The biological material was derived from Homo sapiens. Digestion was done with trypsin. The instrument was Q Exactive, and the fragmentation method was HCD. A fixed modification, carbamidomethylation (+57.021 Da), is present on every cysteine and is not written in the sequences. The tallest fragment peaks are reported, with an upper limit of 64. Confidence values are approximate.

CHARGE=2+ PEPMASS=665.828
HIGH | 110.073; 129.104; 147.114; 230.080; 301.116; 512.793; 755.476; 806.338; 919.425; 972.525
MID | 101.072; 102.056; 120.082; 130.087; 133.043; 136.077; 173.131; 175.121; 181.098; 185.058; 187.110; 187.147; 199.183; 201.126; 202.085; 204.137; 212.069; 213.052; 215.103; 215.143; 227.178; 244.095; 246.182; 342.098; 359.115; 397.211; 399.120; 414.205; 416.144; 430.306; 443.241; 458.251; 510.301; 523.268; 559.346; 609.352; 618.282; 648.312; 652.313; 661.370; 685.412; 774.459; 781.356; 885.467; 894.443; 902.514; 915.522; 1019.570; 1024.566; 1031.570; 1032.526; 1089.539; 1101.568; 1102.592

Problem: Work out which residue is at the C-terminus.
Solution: Lysine (K)

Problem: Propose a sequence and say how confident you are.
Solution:
- DNEGCPVEALVK (confidence 0.99)

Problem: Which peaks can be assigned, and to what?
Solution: [(102.056, "E immonium"), (129.104, "y1-H2O+"), (130.087, "y1-NH3+"), (133.043, "C(cam) immonium"), (147.114, "y1+"), (202.085, "a2+"), (212.069, "b2-H2O+"), (213.052, "b2-NH3+"), (230.080, "b2+"), (246.182, "y2+"), (301.116, "internal NEG"), (342.098, "b3-NH3+"), (359.115, "b3+"), (397.211, "internal PVEA"), (399.120, "b4-NH3+"), (416.144, "b4+"), (430.306, "y4+"), (458.251, "y8++"), (559.346, "y5+"), (755.476, "y7+"), (972.525, "y9+"), (1101.568, "y10+")]

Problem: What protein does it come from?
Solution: Filamin-A (FLNA, P21333), residues 713 to 724.

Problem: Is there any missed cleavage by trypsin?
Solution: No, none.